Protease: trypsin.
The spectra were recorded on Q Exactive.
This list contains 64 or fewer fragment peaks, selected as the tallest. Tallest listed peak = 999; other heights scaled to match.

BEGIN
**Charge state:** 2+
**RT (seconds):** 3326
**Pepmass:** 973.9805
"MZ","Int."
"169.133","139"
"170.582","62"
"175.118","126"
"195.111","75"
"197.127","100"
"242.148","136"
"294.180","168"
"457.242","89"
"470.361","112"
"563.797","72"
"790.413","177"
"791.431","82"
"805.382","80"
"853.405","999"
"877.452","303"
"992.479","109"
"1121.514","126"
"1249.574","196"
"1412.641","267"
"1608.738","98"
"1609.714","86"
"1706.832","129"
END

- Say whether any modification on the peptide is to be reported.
  None.

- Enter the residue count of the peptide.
  Length: 16 residues.

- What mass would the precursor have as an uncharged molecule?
  1945.946 Da, calculated as (m/z − 1.00728) × 2.

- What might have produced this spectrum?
  LQPPVYQEDSPYQQVR
Match confidence: secure

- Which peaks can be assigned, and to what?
  PV-CO internal: 169.133
y1: 175.118
PP internal: 195.111
PV internal: 197.127
b2: 242.148
PPV internal: 294.180
PPVY internal: 457.242
y6: 790.413
y14 2+: 853.405
y7: 877.452
y8: 992.479
y9: 1121.514
y10: 1249.574
y11: 1412.641
y13: 1608.738

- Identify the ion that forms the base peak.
  The ion y14 2+ accounts for m/z 853.405: the last 14 residues (PPVYQEDSPYQQVR), charge 2+.